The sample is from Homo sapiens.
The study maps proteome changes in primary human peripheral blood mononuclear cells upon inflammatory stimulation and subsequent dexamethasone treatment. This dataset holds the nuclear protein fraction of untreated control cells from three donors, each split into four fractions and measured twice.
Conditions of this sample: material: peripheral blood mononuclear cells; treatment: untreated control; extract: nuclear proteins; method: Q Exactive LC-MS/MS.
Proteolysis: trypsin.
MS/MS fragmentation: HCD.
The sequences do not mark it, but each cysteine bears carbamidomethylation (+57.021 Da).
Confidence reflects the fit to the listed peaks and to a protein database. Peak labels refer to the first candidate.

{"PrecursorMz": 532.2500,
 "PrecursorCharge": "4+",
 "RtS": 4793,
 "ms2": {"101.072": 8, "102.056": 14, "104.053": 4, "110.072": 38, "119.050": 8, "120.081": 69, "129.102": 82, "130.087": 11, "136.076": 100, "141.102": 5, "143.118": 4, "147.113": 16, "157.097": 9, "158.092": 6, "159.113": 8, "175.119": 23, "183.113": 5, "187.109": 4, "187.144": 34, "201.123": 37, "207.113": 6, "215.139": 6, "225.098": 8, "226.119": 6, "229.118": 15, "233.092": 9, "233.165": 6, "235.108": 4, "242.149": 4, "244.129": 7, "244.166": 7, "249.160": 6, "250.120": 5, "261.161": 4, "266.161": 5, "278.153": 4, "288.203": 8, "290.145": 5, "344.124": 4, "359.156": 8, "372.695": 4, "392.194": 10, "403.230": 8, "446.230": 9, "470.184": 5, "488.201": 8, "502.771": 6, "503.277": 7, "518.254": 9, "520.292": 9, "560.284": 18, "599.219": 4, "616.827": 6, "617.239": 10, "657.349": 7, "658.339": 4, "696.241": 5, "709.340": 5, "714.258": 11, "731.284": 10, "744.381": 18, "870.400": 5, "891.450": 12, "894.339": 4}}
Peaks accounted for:
* 147.11 = y(1)
* 278.15 = y(2)
* 392.19 = y(3)
* 520.29 = y(4)
* 657.35 = y(5)
* 744.38 = y(6)
* 372.70 = y(6)++
* 891.45 = y(7)
* 446.23 = y(7)++
* 502.77 = y(8)++
* 560.28 = y(9)++
* 616.83 = y(10)++
* 244.13 = b(2)
* 359.16 = b(3)
* 488.20 = b(4)
* 617.24 = b(5)
* 731.28 = b(6)
* 894.34 = b(7)
* 129.10 = y(1)-H2O
* 130.09 = y(1)-NH3
* 226.12 = b(2)-H2O
* 470.18 = b(4)-H2O
* 714.26 = b(6)-NH3
* 201.12 = internal LD-CO
* 207.11 = internal FS-CO
* 225.10 = internal SH
* 229.12 = internal LD
* 233.17 = internal LF-CO
* 235.11 = internal FS
* 261.16 = internal LF
* 266.16 = internal HK
* 102.06 = Imm-E
* 104.05 = Imm-M
* 110.07 = Imm-H
* 120.08 = Imm-F
* 136.08 = Imm-Y
* 503.28 = y(8)++ isotope
Candidate peptides:
  KDDEENYLDLFSHKNMK (prob. 99%)
Modifications: none | Formula: C92H140N24O32S | Theoretical neutral mass: 2124.9786 Da | Mass error: -3.6 ppm | Bonds covered: 15 of 16 | Species: Homo sapiens | Measured neutral mass: 2124.971 Da